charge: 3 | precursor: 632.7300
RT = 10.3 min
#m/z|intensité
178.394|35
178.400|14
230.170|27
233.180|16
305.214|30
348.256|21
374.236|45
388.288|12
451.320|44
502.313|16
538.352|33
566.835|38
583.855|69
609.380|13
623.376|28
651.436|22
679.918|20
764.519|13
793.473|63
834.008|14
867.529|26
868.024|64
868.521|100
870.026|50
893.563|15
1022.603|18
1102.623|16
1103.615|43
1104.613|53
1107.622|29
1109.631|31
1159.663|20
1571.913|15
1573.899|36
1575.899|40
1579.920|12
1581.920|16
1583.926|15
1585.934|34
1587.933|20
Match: (+304.21)-K(+304.21)HEELLSK(+304.21)
Confidence in the match: 99%
Modified residues: a TMTpro tag on the N-terminus, a TMTpro tag on K1 and a TMTpro tag on K8 | Monoisotopic mass: 1895.1662 Da | Share of listed intensity explained: 24% | Cleavages seen: 7 of 7 | Organism: Saccharomyces cerevisiae | Residues the ladder does not order: none
Identified fragments: y1 451.320 | b4^2+ 566.835 | y2 538.352 | cleaved tag 305.214 | b5^2+ 623.376 | y3 651.436 | b6^2+ 679.918 | y7 1159.663 | y6 1022.603 | b3^2+ 502.313 | y5 893.563 | y4 764.519

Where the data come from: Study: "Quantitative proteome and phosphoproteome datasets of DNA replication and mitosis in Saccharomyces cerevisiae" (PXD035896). Source species: Saccharomyces cerevisiae. The peptides result from digestion with trypsin. Fragmentation used: HCD.